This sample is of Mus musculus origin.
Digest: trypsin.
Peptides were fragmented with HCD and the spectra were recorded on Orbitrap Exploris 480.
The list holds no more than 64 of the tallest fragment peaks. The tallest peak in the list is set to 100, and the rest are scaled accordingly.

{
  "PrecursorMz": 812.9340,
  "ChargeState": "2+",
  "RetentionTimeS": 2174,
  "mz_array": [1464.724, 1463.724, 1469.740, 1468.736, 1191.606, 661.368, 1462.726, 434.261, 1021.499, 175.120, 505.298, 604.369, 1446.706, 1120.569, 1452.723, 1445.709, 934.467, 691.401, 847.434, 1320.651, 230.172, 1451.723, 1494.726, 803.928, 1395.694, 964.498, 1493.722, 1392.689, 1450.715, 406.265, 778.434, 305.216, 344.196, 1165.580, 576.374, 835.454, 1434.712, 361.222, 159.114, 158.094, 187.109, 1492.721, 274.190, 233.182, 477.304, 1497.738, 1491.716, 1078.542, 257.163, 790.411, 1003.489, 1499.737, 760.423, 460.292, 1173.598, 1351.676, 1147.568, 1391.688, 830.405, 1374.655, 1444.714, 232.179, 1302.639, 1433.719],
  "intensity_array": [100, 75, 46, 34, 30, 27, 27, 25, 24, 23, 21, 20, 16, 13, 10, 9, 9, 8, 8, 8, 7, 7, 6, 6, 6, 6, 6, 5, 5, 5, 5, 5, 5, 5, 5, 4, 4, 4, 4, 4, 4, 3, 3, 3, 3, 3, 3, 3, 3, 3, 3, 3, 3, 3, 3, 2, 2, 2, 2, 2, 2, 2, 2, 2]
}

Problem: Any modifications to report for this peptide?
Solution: Yes, this peptide has a TMTpro tag on the N-terminus.

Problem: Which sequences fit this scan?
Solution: [TMTpro]-EAVSSGEGGSVSVR
Posterior probability: 0.99

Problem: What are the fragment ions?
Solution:
m/z 158.094: y_1-NH3
m/z 159.114: internal VS-CO
m/z 175.120: y_1
m/z 187.109: internal VS
m/z 257.163: y_2-NH3
m/z 274.190: y_2
m/z 305.216: whole tag
m/z 344.196: y_3-NH3
m/z 361.222: y_3
m/z 406.265: a_1
m/z 434.261: b_1
m/z 460.292: y_4
m/z 477.304: a_2
m/z 505.298: b_2
m/z 576.374: a_3
m/z 604.369: b_3
m/z 661.368: y_7
m/z 691.401: b_4
m/z 760.423: b_5-H2O
m/z 778.434: b_5
m/z 790.411: y_8
m/z 803.928: p-H2O 2+
m/z 830.405: y_9-NH3
m/z 835.454: b_6
m/z 847.434: y_9
m/z 934.467: y_10
m/z 964.498: b_7
m/z 1003.489: y_11-H2O
m/z 1021.499: y_11
m/z 1078.542: b_9
m/z 1120.569: y_12
m/z 1147.568: b_10-H2O
m/z 1165.580: b_10
m/z 1173.598: y_13-H2O
m/z 1191.606: y_13
m/z 1351.676: b_12

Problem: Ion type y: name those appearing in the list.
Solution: y1, y2, y3, y4, y7, y8, y9, y10, y11, y12 and y13.

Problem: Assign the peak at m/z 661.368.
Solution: For m/z 661.368, the assignment is y_7: the last 7 residues (GGSVSVR), charge 1+.

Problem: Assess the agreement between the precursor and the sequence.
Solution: The computed m/z is 812.9267; the error is therefore +9.0 ppm.